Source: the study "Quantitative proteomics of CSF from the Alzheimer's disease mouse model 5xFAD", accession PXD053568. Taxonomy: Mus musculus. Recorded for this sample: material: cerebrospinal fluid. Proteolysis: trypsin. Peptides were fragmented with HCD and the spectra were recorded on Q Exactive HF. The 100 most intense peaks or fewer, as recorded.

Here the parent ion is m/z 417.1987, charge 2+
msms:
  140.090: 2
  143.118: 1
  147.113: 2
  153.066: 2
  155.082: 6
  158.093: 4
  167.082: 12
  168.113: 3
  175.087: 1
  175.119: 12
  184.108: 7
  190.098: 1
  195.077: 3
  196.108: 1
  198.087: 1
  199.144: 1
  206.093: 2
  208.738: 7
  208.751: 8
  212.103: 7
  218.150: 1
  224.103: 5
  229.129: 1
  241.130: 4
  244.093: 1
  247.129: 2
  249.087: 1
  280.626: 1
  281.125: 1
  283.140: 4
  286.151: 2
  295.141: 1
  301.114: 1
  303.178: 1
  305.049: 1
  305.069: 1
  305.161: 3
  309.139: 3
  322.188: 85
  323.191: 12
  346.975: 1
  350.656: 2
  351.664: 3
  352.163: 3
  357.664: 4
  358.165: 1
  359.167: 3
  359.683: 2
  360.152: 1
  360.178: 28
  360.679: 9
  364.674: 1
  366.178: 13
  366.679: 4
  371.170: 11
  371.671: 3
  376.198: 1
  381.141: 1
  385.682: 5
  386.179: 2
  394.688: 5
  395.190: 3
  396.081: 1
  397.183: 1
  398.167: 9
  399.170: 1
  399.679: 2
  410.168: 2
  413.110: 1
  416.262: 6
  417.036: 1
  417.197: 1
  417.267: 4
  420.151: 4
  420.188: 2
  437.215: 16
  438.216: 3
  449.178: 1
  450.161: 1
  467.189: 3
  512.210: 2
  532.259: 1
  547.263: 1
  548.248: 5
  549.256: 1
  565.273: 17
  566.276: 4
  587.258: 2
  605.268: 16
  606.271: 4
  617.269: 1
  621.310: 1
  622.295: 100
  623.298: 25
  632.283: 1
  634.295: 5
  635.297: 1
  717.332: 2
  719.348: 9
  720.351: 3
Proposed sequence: [+57.0215]-GPGQDFR
Confidence in the match: probable, 90%
Calculated mass: 832.3828 Da; Precursor mass error: +0.1 ppm; Share of listed intensity explained: 70%; Backbone bonds with an ion: 6 of 6; Measured neutral mass: 832.383 Da; Residues whose order the peaks leave open: none
What each peak is: int(PG) = 155.082 | y1-17 = 158.093 | y1 = 175.119 | a2 = 184.108 | b2 = 212.103 | a3 = 241.130 | int(QD) = 244.093 | y4(2+) = 283.140 | int(GQD) = 301.114 | y2-17 = 305.161 | y2 = 322.188 | y2 isotope = 323.191 | y6-17(2+) = 351.664 | y6(2+) = 360.178 | y6(2+) isotope = 360.679 | b4 = 397.183 | int(PGQD) = 398.167 | int(PGQD) isotope = 399.170 | p(2+) = 417.197 | y3-17 = 420.188 | y3 = 437.215 | y3 isotope = 438.216 | b5 = 512.210 | y4-18 = 547.263 | y4-17 = 548.248 | y4-17 isotope = 549.256 | y4 = 565.273 | y4 isotope = 566.276 | y5-17 = 605.268 | y5-17 isotope = 606.271 | y5 = 622.295 | y5 isotope = 623.298 | y6 = 719.348 | y6 isotope = 720.351